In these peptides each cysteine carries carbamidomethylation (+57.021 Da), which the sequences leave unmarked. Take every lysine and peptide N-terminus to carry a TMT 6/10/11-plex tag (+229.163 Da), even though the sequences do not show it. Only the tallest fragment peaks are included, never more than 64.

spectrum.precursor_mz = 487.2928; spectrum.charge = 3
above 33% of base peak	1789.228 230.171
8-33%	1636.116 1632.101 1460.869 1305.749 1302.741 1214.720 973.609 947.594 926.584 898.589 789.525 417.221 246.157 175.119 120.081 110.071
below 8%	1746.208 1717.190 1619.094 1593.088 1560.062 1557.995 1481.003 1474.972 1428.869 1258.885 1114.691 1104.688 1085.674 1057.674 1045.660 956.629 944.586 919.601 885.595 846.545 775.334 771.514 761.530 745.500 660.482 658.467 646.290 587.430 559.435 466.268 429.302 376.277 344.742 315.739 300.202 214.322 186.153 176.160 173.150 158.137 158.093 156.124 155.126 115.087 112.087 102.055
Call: KALNAEEAR
Match probability: 90%
Competing matches: nothing close
Elemental formula: C57[13C]8H112N16[15N]2O19; Calculated monoisotopic mass: 1458.8560 Da; Precursor mass error: +0.4 ppm; Bond coverage: 7 of 8; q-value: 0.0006; Source protein: Pre-mRNA-splicing factor SLU7 (SLU7, O95391); Location: 527-535; Precursor neutral mass: 1458.857 Da
Ion assignments: 102.055 is imm(E), 112.087 is imm(R-17), 158.093 is y1-17, 175.119 is y1, 230.171 is intact tag, 246.157 is y2, 559.435 is a1, 587.430 is b1, 658.467 is b2, 885.595 is b4, 956.629 is b5, 1057.674 is a6, 1085.674 is b6, 1214.720 is b7

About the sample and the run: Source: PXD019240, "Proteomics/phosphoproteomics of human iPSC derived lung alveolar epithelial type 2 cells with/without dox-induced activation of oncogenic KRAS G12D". The material is from Homo sapiens. Recorded for this sample: strain: iPSC line with NKX2-1 GFP and SFTPC tdTomato reporters; material: iPSC-derived alveolar epithelial type 2 cells; genotype: doxycycline-inducible KRAS G12D in AAVS1; extract: whole proteome; tmt mix: doxycycline vs vehicle. The digestion used trypsin. Mass spectrometer: Q Exactive HF-X. Where isotope peaks gave a fragment's charge, it was converted to its singly charged m/z.